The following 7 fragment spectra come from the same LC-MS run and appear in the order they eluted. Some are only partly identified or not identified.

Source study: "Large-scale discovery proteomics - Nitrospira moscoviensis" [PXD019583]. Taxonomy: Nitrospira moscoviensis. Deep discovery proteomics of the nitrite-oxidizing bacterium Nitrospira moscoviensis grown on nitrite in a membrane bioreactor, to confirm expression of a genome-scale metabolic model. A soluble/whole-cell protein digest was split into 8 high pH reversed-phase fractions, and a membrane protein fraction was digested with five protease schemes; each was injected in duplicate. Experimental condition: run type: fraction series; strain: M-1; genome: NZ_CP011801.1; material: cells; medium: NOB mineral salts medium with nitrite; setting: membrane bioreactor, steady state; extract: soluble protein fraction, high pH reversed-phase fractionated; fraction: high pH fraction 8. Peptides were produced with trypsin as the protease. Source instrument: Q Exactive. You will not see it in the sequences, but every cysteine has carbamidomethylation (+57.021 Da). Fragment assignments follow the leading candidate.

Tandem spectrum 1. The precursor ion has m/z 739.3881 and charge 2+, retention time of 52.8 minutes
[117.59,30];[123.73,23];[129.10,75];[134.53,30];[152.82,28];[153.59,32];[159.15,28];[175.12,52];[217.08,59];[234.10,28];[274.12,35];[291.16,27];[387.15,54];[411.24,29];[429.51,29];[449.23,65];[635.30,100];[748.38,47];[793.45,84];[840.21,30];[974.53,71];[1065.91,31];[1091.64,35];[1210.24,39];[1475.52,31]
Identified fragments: y3 = 291.16 | y5 = 449.23 | y7 = 635.30 | y8 = 748.38 | b2 = 217.08 | y1-H2O = 129.10 | b4-H2O = 387.15
Best match: TDSTVLILGETGSGK
Conf.: 90%
Calculated monoisotopic mass: 1476.7672 Da
Precursor error: -3.7 ppm
Explained intensity: 39%
Order not fixed by the main ion series: T1-D2, S3-I7, G9-E10, T11-G12, S13-K15

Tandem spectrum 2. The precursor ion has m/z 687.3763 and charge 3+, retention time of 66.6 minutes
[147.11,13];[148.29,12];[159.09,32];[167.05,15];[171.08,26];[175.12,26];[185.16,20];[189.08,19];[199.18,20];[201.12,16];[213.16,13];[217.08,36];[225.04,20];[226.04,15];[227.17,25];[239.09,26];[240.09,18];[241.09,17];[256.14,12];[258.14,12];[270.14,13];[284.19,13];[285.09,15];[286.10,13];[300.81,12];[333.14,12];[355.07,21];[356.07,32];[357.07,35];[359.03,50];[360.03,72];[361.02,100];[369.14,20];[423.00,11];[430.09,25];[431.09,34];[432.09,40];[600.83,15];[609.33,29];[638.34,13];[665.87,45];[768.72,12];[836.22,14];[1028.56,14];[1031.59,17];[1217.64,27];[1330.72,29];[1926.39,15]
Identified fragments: y1 = 175.12 | y10 = 1031.59 | y12 = 1217.64 | y12(2+) = 609.33 | y13 = 1330.72 | y13(2+) = 665.87 | b2 = 217.08 | b3-H2O = 286.10 | a2 = 189.08 | ILG internal = 284.19
Best match: TDSTVLILGETGSGKELIAR
Conf.: 90%
Calculated monoisotopic mass: 2059.1161 Da
Precursor error: -4.4 ppm
Explained intensity: 22%
Order not fixed by the main ion series: T1-D2, S3-I7, G9-E10, T11-A19

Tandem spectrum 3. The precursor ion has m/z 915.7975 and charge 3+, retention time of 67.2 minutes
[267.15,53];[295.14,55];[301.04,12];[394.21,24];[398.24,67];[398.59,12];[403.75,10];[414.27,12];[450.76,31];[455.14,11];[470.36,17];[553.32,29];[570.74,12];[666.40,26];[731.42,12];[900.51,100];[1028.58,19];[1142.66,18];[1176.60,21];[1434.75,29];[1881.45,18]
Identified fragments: y5 = 553.32 | y6 = 666.40 | y8 = 900.51 | y8(2+) = 450.76 | y9 = 1028.58 | y23(2+) = 1176.60 | b2 = 295.14 | b3 = 394.21 | a2 = 267.15
Best match: FFVAQDDSHSAGSLAALQPHLAHLGR
Conf.: 60%

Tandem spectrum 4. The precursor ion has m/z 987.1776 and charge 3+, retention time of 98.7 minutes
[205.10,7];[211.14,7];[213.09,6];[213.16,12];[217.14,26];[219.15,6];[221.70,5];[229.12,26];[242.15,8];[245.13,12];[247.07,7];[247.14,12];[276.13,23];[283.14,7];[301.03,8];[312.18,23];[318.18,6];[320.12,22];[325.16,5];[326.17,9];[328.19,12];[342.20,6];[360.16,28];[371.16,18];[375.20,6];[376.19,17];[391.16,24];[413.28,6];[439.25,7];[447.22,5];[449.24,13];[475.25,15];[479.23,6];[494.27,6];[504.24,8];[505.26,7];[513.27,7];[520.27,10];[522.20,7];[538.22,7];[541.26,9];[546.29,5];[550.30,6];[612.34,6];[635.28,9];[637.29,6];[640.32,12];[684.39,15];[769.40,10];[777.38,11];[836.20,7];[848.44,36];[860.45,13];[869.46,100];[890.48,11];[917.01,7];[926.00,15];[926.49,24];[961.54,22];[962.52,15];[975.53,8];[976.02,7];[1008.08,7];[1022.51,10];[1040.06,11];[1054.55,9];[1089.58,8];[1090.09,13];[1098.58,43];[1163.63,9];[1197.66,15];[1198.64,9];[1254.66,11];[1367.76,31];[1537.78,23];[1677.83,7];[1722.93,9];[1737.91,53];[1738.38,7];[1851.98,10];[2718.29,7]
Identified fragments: y2 = 312.18 | y3 = 449.24 | y4 = 520.27 | y7 = 848.44 | y8 = 961.54 | y9 = 1098.58 | y10 = 1197.66 | y12 = 1367.76 | y12(2+) = 684.39 | y16 = 1737.91 | y16(2+) = 869.46 | y17(2+) = 926.00 | y18(2+) = 975.53 | y19(2+) = 1040.06 | y20(2+) = 1089.58 | y22(2+) = 1198.64 | b2 = 245.13 | b3 = 360.16 | b6 = 635.28 | y16-H2O(2+) = 860.45 | y17-H2O(2+) = 917.01 | a2 = 217.14 | FG internal = 205.10 | LP internal = 211.14 | VL internal = 213.16 | FV-CO internal = 219.15 | VE internal = 229.12 | QL internal = 242.15 | MD internal = 247.07 | FV internal = 247.14 | FGA internal = 276.13 | DFG internal = 320.12 | VEV internal = 328.19 | EVL internal = 342.20 | PGTD internal = 371.16 | GAFV internal = 375.20 | FVE internal = 376.19 | DFGA internal = 391.16 | EVLP internal = 439.25 | FVEV internal = 475.25 | y17(2+) 13C = 926.49 | y20(2+) 13C = 1090.09
Best match: IMDFGAFVEVLPGTDGLVHISQLAHHR
Conf.: 99%
Calculated monoisotopic mass: 2958.5174 Da
Precursor error: -2.2 ppm
Explained intensity: 71%
Order not fixed by the main ion series: I1-M2, F4-G5, P12-D15, G16-L17, S21-L23, H26-R27

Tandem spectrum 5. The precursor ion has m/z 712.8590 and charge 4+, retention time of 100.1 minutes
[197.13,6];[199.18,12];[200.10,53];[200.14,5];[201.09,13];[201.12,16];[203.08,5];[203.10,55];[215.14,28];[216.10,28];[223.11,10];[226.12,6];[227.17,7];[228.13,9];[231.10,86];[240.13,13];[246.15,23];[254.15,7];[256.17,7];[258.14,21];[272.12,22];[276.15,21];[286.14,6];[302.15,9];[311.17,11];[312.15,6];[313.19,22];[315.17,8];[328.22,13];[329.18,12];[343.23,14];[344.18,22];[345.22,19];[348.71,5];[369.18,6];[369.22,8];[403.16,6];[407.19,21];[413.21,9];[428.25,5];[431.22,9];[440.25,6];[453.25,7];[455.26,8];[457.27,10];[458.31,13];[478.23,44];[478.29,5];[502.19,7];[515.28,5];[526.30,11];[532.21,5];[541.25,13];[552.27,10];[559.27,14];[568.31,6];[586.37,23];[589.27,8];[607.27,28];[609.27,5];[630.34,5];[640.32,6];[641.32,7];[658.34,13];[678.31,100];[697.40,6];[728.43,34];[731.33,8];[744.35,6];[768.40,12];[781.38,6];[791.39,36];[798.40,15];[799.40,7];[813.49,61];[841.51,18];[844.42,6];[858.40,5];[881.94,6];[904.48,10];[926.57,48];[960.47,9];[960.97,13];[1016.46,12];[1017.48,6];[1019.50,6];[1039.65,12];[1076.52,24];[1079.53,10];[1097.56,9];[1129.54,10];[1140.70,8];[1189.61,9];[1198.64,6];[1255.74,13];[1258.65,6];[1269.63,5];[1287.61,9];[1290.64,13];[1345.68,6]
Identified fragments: y2 = 276.15 | y3 = 407.19 | y4 = 478.23 | y5 = 607.27 | y6 = 678.31 | y7 = 791.39 | y8 = 904.48 | y9 = 1019.50 | y10 = 1076.52 | y11 = 1189.61 | y12 = 1290.64 | y18(2+) = 960.47 | b2 = 231.10 | b3 = 344.18 | b5 = 559.27 | b6 = 658.34 | y2-H2O = 258.14 | y5-H2O = 589.27 | b4-H2O = 413.21 | b5-H2O = 541.25 | b6-H2O = 640.32 | b6-NH3 = 641.32 | b8-H2O = 798.40 | a2 = 203.10 | TI-H2O internal = 197.13 | LI-CO internal = 199.18 | QV-CO internal = 200.14 | AE internal = 201.09 | IS internal = 201.12 | AM internal = 203.08 | TI internal = 215.14 | SQ internal = 216.10 | LI internal = 227.17 | QV internal = 228.13 | AEA internal = 272.12 | ISQ-H2O internal = 311.17 | SQV internal = 315.17 | ISQ internal = 329.18 | KTI internal = 343.23 | AEAM internal = 403.16 | ISQV internal = 428.25 | y18(2+) 13C = 960.97
Best match: TEISQVGTISANNDKTIGDLIAEAMEK
Conf.: 99%
Calculated monoisotopic mass: 2847.4172 Da
Precursor error: -3.6 ppm
Explained intensity: 54%
Order not fixed by the main ion series: T1-E2, S4-Q5, G7-I9, S10-K15, E26-K27
Apparently also in the isolation window: AQLAAAGNALDTLLVQQIVAR, 3+, precursor 712.74. Ions: b2 = 200.10 | y2 = 246.15 | b3 = 313.19 | y3 = 345.22 | y4 = 458.31 | b6 = 526.30 | y5 = 586.37 | b9 = 768.40 | y7 = 813.49 | y8 = 926.57 | y9 = 1039.65 | b12 = 1097.56 | y10 = 1140.70 | y11 = 1255.74

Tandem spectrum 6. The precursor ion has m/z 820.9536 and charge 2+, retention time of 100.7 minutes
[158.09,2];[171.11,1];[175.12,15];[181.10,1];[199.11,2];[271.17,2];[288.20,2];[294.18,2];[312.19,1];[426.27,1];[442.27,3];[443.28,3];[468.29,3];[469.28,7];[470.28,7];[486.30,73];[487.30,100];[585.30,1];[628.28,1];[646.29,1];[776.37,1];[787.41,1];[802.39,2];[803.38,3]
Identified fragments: y8 = 787.41 | b2 = 171.11
Best match: LGSLEQILGMLPGGQK
Conf.: 60%

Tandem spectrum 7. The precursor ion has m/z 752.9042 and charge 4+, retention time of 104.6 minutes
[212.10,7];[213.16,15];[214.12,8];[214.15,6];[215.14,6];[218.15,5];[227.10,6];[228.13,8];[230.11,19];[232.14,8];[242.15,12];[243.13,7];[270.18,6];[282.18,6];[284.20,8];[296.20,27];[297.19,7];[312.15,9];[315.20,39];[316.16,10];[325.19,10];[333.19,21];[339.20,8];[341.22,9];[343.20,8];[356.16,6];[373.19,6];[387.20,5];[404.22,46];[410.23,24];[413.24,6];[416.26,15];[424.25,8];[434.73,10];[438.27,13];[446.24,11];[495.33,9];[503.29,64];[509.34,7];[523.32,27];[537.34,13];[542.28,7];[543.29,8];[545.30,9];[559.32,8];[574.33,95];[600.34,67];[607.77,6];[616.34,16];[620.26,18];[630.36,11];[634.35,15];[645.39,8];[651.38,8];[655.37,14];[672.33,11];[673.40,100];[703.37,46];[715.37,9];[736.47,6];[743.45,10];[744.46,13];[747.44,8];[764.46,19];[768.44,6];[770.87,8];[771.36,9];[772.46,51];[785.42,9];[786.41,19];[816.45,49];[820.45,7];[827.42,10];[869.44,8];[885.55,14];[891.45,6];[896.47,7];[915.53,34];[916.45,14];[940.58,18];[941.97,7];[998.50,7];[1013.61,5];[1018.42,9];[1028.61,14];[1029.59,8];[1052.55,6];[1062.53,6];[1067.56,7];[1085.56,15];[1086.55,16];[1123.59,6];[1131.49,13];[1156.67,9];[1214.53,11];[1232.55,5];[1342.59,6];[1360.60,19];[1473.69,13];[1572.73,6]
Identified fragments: y2 = 232.14 | y3 = 333.19 | y4 = 404.22 | y5 = 503.29 | y6 = 574.33 | y7 = 673.40 | y8 = 772.46 | y9 = 885.55 | y10 = 1013.61 | b3 = 242.15 | b4 = 339.20 | b5 = 438.27 | b6 = 537.34 | b7 = 651.38 | b8 = 764.46 | b17(2+) = 891.45 | b19(2+) = 998.50 | b20(2+) = 1062.53 | y3-NH3 = 316.16 | y4-NH3 = 387.20 | b7-NH3 = 634.35 | b8-NH3 = 747.44 | a3 = 214.15 | a6 = 509.34 | a8 = 736.47 | ATG-H2O internal = 212.10 | ATG internal = 230.11 | VVA internal = 270.18 | PVV internal = 296.20 | NIP internal = 325.19 | QIV internal = 341.22 | ITQ internal = 343.20 | PVVN internal = 410.23 | VNIP internal = 424.25 | PVVNI internal = 523.32 | PGCPAH internal = 620.26
Best match: AGLPVVNIPGCPAHPDWITQIVVAVATGR
Conf.: 99%
Calculated monoisotopic mass: 3007.6066 Da
Precursor error: -6.3 ppm
Explained intensity: 48%
Order not fixed by the main ion series: A1-L3, P9-W17, I18-T19, G28-R29
Apparently also in the isolation window: ISTTVTGLLGLLGIEADPIQSR, 3+, precursor 752.09. Ions: y5 = 600.34 | y6 = 715.37 | y7 = 786.41 | y10 = 1085.56